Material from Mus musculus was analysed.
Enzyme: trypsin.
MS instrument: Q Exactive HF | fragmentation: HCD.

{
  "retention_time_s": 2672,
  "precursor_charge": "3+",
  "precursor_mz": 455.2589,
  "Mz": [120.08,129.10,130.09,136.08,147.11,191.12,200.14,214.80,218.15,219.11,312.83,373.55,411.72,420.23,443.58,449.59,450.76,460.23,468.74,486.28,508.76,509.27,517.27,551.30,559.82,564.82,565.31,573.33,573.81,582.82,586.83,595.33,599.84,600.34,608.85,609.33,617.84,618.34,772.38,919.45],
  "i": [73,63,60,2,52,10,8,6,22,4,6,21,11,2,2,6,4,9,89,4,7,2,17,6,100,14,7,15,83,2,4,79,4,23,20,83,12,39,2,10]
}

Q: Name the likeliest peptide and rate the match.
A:
1. FAGRSFRNPLAK - very high, 99%

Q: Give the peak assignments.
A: 120.08 (F immonium); 129.10 (y1-18); 130.09 (y1-17); 147.11 (y1); 191.12 (a2); 200.14 (y2-18); 218.15 (y2); 219.11 (b2); 411.72 (b7(2+)); 449.59 (precursor-17(3+)); 460.23 (b8-17(2+)); 468.74 (b8(2+)); 508.76 (b9-17(2+)); 517.27 (b9(2+)); 564.82 (y10-17(2+)); 573.33 (y10(2+)); 573.81 (b10(2+)); 599.84 (y11-18(2+)); 600.34 (y11-17(2+)); 608.85 (y11(2+)); 609.33 (b11(2+)); 919.45 (b8-17)

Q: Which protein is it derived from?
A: Alpha-enolase (Eno1, P17182), residues 423 to 434.

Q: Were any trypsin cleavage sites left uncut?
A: Number missed: 2, directly after R4 and R7.

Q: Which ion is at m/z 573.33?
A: Assignment for m/z 573.33: y10(2+), i.e. the last 10 residues (GRSFRNPLAK), charge 2+.